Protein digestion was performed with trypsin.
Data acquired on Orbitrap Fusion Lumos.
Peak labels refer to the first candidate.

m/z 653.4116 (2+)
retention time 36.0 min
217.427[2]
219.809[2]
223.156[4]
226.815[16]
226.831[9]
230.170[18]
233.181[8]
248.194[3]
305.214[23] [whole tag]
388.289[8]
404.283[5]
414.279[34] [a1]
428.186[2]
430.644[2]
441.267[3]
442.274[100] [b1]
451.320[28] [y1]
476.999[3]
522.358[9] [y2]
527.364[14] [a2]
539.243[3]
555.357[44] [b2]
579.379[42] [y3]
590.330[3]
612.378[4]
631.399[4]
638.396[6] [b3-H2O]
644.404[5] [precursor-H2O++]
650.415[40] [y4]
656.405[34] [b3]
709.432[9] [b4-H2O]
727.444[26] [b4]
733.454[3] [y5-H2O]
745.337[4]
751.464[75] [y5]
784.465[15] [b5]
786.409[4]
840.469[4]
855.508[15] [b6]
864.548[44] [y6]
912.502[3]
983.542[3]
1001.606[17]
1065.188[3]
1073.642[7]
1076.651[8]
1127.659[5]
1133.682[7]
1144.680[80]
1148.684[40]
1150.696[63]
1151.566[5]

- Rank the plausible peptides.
  #1 [TMTpro]-HITAGAK[TMTpro] | 99%

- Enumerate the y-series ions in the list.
  y1, y2, y3, y4, y5 and y6.

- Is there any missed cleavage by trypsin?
  There are none.

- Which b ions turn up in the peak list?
  b1, b2, b3, b4, b5 and b6.

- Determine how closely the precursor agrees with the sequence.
  Taking 653.4104 as the calculated m/z, the error equals +1.9 ppm.